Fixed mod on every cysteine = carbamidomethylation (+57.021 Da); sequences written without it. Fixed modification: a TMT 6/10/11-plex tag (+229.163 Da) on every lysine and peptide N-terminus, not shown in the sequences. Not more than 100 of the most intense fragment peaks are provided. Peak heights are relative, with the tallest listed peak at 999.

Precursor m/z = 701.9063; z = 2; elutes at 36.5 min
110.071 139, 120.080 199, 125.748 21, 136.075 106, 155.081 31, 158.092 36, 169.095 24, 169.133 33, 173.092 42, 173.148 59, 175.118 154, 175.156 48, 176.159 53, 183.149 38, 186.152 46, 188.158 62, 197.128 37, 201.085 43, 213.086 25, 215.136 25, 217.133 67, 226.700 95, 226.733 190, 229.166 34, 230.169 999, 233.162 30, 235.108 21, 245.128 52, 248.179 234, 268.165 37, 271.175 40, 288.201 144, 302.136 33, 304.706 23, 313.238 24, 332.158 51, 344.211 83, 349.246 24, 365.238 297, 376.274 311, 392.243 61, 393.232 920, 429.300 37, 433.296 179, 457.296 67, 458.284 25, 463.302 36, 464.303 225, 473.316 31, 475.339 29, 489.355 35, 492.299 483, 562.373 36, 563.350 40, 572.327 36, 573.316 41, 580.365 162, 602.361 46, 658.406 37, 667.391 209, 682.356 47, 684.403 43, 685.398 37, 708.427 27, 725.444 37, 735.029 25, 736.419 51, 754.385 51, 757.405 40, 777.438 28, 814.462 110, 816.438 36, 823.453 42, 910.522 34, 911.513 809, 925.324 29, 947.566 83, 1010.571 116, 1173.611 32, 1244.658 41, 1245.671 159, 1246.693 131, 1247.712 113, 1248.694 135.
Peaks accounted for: 230.169 = tag ion; 393.232 = b1; 911.513 = y6; 492.299 = b2; 376.274 = y1; 365.238 = a1; 464.303 = a2; 667.391 = y4; 120.080 = imm. F; 433.296 = y2; 580.365 = y3; 814.462 = y5; 136.075 = imm. Y; 217.133 = int PF-28; 245.128 = int PF; 736.419 = b4; 332.158 = int PFS; 823.453 = b5; 197.128 = int VP; 169.133 = int VP-28; 708.427 = a4; 235.108 = int FS
Ranked matches:
#1 YVPFSFGK (confidence 0.99)
Mods: only the fixed ones | Chemical formula: C64[13C]8H105N11[15N]2O15 | Calculated monoisotopic mass: 1401.8062 Da | Share of listed intensity explained: 60% | Cleavages seen: 7 of 7 | Observed mass: 1401.798 Da

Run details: The sample was prepared from Arabidopsis thaliana. Experimental condition: material: whole seedlings. Protein cleavage by trypsin. These are HCD spectra acquired on Q Exactive.